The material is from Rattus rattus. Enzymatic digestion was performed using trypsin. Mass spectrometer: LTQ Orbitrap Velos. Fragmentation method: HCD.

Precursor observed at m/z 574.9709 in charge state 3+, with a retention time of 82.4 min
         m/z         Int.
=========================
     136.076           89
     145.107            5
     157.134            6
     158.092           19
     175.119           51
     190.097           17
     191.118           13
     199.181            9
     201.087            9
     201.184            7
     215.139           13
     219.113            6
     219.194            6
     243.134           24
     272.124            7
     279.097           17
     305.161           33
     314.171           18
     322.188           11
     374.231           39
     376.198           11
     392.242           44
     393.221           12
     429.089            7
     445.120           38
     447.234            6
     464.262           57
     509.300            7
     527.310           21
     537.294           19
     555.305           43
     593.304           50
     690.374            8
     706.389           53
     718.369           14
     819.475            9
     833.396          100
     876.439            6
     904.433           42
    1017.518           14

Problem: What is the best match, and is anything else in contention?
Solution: [iTRAQ8plex]-SYYDAILEAAFR (confidence 99%)

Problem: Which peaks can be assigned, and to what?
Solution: 136.076 immonium Y | 158.092 y(1)-17 | 175.119 y(1) | 191.118 internal-AF-28 | 201.087 internal-EA | 215.139 internal-LE-28 | 219.113 internal-AF | 243.134 internal-LE | 272.124 internal-EAA | 279.097 internal-YD | 305.161 y(2)-17 | 314.171 internal-LEA | 322.188 y(2) | 376.198 y(3)-17 | 392.242 b(1) | 393.221 y(3) | 447.234 y(4)-17 | 464.262 y(4) | 527.310 a(2) | 537.294 b(2)-18 | 555.305 b(2) | 593.304 y(5) | 690.374 a(3) | 706.389 y(6) | 718.369 b(3) | 819.475 y(7) | 833.396 b(4) | 876.439 a(5) | 904.433 b(5) | 1017.518 b(6)

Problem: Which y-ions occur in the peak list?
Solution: y1, y2, y3, y4, y5, y6 and y7.

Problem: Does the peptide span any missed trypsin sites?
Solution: Zero missed sites.

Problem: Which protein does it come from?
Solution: UDP-glucose:glycoprotein glucosyltransferase 1 (Uggt1, Q9JLA3, Rattus norvegicus), residues 97 to 108; number of other genes with the same peptide: 1.

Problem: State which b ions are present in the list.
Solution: b1, b2, b3, b4, b5 and b6.